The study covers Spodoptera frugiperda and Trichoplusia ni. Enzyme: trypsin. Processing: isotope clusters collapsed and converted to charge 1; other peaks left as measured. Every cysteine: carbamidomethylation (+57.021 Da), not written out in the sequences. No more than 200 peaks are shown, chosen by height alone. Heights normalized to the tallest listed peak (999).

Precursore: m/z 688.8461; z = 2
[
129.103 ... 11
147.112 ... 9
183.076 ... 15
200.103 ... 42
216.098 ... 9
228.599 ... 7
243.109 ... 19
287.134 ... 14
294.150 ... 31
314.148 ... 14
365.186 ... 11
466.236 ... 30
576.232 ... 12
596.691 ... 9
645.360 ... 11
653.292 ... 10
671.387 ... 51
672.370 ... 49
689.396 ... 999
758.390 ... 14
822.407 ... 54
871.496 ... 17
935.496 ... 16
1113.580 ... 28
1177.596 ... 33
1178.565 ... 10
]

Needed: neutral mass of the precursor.
Neutral mass = 2 × (m/z − 1.00728) = 1375.678 Da.

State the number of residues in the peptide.
12 residues long.

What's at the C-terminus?
Lysine, written K.

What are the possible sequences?
AQNQINELTAM(ox)K - 99%

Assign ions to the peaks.
- y1-H2O+, 129.103
- y1+, 147.112
- b2-NH3+, 183.076
- b2+, 200.103
- int(QN), 243.109
- y2+, 294.150
- b3+, 314.148
- y3+, 365.186
- y4+, 466.236
- y7+, 822.407
- y8-CH4SO+, 871.496
- y8+, 935.496
- y10+, 1177.596

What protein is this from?
Nucleoprotein TPR (LOC113495827, A0A7E5VQQ7, Trichoplusia ni), residues 1115 to 1126.